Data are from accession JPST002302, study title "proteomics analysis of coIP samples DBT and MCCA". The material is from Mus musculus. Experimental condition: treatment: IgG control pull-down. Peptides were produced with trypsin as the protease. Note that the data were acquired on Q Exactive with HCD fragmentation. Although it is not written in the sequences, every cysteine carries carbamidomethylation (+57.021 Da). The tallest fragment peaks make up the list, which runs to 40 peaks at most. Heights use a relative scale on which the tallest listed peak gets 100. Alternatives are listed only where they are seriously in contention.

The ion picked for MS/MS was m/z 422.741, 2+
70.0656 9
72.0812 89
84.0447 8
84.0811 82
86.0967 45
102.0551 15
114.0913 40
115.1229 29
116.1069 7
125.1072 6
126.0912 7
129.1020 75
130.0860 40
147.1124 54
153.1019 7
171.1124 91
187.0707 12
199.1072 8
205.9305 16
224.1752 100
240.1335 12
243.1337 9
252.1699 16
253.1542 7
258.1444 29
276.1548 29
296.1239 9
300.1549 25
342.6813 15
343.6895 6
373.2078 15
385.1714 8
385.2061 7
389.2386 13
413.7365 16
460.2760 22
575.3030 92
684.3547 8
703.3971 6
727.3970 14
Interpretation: [+42.0106]-VKDALEK, 0.90
PTMs: acetylation on the N-terminus; Monoisotopic mass: 843.4702 Da; Intensity explained: 67%; Observed mass: 843.467 Da; Order not fixed by the main ion series: none
Assigned peaks: 72.0812 immonium V, 84.0447 immonium E-H2O, 84.0811 immonium K-NH3, 86.0967 immonium L/I, 102.0551 immonium E, 114.0913 a1, 129.1020 y1-H2O, 130.0860 y1-NH3, 147.1124 y1, 187.0707 int DA, 243.1337 int LE, 252.1699 b2-H2O, 253.1542 b2-NH3, 258.1444 y2-H2O, 276.1548 y2, 300.1549 int DAL, 343.6895 y6-NH3^2, 385.2061 b3, 389.2386 y3, 413.7365 precursor-H2O^2, 460.2760 y4, 575.3030 y5, 703.3971 y6